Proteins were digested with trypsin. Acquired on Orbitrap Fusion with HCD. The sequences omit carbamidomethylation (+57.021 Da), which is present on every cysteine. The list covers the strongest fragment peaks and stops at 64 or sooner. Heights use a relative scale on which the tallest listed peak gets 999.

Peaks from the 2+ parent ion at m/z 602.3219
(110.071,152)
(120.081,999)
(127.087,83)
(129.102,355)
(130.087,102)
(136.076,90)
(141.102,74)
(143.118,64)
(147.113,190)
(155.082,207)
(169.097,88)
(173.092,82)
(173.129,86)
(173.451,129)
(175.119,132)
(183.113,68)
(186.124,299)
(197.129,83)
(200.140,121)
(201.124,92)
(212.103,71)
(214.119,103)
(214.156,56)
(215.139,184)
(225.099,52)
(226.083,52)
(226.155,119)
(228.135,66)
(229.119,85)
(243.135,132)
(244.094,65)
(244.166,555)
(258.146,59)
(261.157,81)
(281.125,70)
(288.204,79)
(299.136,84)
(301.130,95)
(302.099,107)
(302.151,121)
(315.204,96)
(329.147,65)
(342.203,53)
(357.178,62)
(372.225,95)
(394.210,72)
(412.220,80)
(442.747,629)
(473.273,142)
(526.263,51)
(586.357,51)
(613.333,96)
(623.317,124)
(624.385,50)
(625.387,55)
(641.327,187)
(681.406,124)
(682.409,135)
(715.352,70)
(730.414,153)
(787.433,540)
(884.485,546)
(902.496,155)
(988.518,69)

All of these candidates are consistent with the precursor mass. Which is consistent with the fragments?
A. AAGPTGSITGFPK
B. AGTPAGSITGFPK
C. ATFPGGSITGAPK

C
Matching the b and y ions to the spectrum gives 2 for A, 2 for B and 11 for C.

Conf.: very high
Peak annotations: 120.081 = immonium F; 442.747 = y10++; 244.166 = y2; 884.485 = y10; 787.433 = y9; 129.102 = y1-H2O; 155.082 = b2-H2O; 147.113 = y1; 215.139 = int(IT); 730.414 = y8; 473.273 = y5; 302.151 = b3-H2O; 226.155 = y2-H2O; 130.087 = y1-NH3; 315.204 = y3; 372.225 = y4; 201.124 = int(SI); 169.097 = int(AP); 173.129 = int(SI-CO); 299.136 = int(PGGS); 197.129 = int(IT-H2O); 173.092 = b2; 412.220 = int(PGGSI); 141.102 = int(AP-CO); 212.103 = int(PGG); 183.113 = int(SI-H2O); 258.146 = int(GSI); 586.357 = y6